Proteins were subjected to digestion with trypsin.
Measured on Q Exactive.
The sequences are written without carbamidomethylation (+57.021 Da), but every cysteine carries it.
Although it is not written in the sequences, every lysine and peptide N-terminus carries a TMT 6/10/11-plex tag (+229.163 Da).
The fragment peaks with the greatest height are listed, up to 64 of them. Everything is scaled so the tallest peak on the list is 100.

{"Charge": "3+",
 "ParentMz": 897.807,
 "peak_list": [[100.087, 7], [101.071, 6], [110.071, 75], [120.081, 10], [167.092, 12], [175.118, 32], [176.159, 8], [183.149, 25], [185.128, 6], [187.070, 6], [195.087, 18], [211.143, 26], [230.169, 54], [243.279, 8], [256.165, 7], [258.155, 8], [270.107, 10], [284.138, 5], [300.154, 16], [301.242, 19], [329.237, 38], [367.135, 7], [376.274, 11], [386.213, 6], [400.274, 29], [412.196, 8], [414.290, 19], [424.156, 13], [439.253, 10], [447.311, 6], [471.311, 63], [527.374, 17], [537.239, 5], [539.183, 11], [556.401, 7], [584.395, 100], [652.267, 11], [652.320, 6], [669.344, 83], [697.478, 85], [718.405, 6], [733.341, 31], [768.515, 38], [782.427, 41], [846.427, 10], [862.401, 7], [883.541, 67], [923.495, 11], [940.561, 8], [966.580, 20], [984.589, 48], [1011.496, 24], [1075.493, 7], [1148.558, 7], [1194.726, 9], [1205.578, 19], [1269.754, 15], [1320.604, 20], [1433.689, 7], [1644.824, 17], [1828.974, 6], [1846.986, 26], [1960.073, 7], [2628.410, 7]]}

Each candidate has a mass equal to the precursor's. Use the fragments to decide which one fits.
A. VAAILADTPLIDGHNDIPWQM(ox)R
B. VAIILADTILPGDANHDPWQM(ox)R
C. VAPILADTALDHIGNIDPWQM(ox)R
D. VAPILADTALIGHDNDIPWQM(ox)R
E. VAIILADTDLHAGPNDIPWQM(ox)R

Candidate A.

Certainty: 0.99
Identified fragments:
101.071 → imm(Q)
110.071 → imm(H)
167.092 → int GH-CO
175.118 → y1
183.149 → int PL-CO
185.128 → int AI
187.070 → int AD
195.087 → int GH
211.143 → int PL
230.169 → cleaved tag
256.165 → int AAI
258.155 → y2-CH4SO
284.138 → int PW
300.154 → int LAD
301.242 → a1
329.237 → b1
367.135 → int HND
386.213 → y3-CH4SO
400.274 → b2
412.196 → int PWQ
424.156 → int DGHN
439.253 → int PLID
471.311 → b3
556.401 → a4
584.395 → b4
669.344 → y5-CH4SO
697.478 → b5
733.341 → y5
768.515 → b6
782.427 → y6-CH4SO
846.427 → y6
883.541 → b7
923.495 → b16 2+
966.580 → b8-H2O
984.589 → b8
1011.496 → y8-CH4SO
1075.493 → y8
1148.558 → y9-CH4SO
1194.726 → b10
1205.578 → y10-CH4SO
1320.604 → y11-CH4SO
1433.689 → y12-CH4SO